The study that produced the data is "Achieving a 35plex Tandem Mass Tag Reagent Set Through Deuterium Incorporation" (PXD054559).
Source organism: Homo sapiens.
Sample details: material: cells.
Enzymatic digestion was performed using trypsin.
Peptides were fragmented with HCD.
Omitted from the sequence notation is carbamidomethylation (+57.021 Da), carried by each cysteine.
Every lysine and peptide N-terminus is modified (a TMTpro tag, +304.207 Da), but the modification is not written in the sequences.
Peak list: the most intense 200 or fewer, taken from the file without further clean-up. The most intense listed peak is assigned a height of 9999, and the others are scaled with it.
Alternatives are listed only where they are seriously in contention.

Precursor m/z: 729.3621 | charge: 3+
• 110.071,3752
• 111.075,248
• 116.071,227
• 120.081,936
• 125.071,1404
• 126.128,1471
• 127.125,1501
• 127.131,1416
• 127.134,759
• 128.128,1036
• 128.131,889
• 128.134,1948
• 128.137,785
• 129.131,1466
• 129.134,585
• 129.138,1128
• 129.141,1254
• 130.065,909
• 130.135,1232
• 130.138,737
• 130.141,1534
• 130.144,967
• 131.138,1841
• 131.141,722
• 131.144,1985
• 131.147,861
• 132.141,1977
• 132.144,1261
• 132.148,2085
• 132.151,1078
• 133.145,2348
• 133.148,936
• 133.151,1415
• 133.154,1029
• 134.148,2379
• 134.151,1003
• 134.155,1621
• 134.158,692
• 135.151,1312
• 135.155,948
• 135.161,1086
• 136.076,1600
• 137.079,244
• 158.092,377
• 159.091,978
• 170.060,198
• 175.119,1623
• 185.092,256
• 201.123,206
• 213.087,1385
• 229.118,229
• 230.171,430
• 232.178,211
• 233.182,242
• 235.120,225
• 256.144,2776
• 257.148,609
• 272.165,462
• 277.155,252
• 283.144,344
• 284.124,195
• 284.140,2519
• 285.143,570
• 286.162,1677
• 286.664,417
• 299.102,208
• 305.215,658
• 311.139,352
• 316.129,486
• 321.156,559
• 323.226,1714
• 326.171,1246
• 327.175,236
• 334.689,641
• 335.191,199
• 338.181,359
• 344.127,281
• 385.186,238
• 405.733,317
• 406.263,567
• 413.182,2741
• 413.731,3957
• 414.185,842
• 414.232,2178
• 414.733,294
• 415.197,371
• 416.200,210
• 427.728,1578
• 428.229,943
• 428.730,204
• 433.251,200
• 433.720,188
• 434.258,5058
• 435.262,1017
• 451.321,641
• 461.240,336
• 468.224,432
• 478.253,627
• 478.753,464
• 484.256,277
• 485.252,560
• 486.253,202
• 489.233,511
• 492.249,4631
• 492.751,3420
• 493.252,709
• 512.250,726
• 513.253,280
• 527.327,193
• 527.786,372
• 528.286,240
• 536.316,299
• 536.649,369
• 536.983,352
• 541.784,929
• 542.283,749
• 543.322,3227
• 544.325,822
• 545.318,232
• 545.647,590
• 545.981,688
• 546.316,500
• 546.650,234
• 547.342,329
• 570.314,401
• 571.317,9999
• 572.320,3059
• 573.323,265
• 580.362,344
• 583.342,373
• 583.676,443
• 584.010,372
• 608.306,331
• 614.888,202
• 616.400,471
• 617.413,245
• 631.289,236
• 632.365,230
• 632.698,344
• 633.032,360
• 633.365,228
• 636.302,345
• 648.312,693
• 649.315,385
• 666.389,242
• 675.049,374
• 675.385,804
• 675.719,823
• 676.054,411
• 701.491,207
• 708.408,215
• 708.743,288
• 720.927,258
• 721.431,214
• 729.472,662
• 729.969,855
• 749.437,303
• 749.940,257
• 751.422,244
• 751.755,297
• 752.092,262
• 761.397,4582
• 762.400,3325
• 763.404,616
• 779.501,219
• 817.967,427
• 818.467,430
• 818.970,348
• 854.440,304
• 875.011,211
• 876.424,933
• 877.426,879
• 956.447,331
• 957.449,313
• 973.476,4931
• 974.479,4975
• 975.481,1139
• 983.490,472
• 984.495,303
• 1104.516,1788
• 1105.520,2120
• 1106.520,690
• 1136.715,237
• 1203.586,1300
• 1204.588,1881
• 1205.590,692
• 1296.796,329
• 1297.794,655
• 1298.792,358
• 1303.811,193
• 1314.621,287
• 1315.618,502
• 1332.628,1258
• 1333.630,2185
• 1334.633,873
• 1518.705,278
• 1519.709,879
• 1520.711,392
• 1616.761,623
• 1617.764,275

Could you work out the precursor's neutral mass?
(m/z − 1.00728) × 3 = 2185.064 Da.

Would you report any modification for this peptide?
No modifications to list.

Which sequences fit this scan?
EHPWEVMPDLYFYR (confidence 0.99)

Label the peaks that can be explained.
571.317 = b2 | 434.258 = b1 | 974.479 = y7 iso1 | 973.476 = y7 | 492.249 = b5^2+ | 761.397 = y5 | 110.071 = imm. H | 492.751 = b5^2+ iso1 | 762.400 = y5 iso1 | 543.322 = a2 | 572.320 = b2 iso1 | 256.144 = internal-PW-CO | 413.182 = internal-PWE | 284.140 = internal-PW | 134.148 = reporter | 133.145 = reporter | 1105.520 = y8 iso1 | 132.148 = reporter | 131.144 = reporter | 132.141 = reporter | 128.134 = reporter | 1204.588 = y9 iso1 | 131.138 = reporter | 1104.516 = y8 | 286.162 = b2^2+ | 175.119 = y1 | 134.155 = reporter | 136.076 = imm. Y | 427.728 = b4^2+ | 130.141 = reporter | 127.125 = reporter | 126.128 = reporter | 129.131 = reporter | 127.131 = reporter | 133.151 = reporter | 213.087 = internal-PD | 135.151 = reporter | 1203.586 = y9 | 132.144 = reporter | 1332.628 = y10 | 129.141 = reporter | 326.171 = internal-PDL | 130.135 = reporter | 975.481 = y7 iso2 | 129.138 = reporter | 135.161 = reporter | 132.151 = reporter | 128.128 = reporter | 133.154 = reporter | 435.262 = b1 iso1 | 134.151 = reporter | 159.091 = imm. W | 130.144 = reporter | 135.155 = reporter | 428.229 = b4^2+ iso1 | 120.081 = imm. F | 133.148 = reporter | 876.424 = y6 | 541.784 = b6^2+ | 128.131 = reporter | 877.426 = y6 iso1 | 131.147 = reporter | 414.185 = internal-PWE iso1 | 544.325 = a2 iso1 | 128.137 = reporter | 127.134 = reporter | 542.283 = b6^2+ iso1 | 130.138 = reporter | 512.250 = internal-PWEV | 131.141 = reporter | 493.252 = b5^2+ iso2 | 648.312 = y4 | 134.158 = reporter | 1205.590 = y9 iso2 | 1106.520 = y8 iso2 | 305.215 = cleaved tag | 334.689 = b3^2+ | 763.404 = y5 iso2 | 257.148 = internal-PW-CO iso1 | 129.134 = reporter | 285.143 = internal-PW iso1 | 406.263 = a1 | 485.252 = y3 | 321.156 = y2-NH3 | 489.233 = internal-PDLY | 316.129 = internal-WE | 983.490 = b5 | 468.224 = y3-NH3 | 286.664 = b2^2+ iso1 | 649.315 = y4 iso1 | 158.092 = y1-NH3 | 415.197 = internal-WEV | 338.181 = y2 | 311.139 = internal-YF | 636.302 = internal-PDLYF | 283.144 = internal-YF-CO | 956.447 = y7-NH3 | 957.449 = y7-NH3 iso1 | 854.440 = b4 | 984.495 = b5 iso1 | 1314.621 = y10-H2O | 344.127 = internal-MPD | 513.253 = internal-PWEV iso1 | 1518.705 = y11 | 573.323 = b2 iso2 | 185.092 = internal-PD-CO | 277.155 = b2-H2O^2+ | 111.075 = imm. H iso1 | 137.079 = imm. Y iso1 | 327.175 = internal-PDL iso1 | 631.289 = y4-NH3 | 229.118 = internal-EV | 235.120 = internal-HP | 416.200 = internal-WEV iso1 | 201.123 = internal-EV-CO | 428.730 = b4^2+ iso2 | 486.253 = y3 iso1 | 335.191 = b3^2+ iso1

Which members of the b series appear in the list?
b1, b2, b3, b4, b5 and b6.

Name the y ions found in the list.
y1, y2, y3, y4, y5, y6, y7, y8, y9, y10 and y11.

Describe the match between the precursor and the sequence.
By calculation the m/z is 729.3615, which means an error of +0.8 ppm.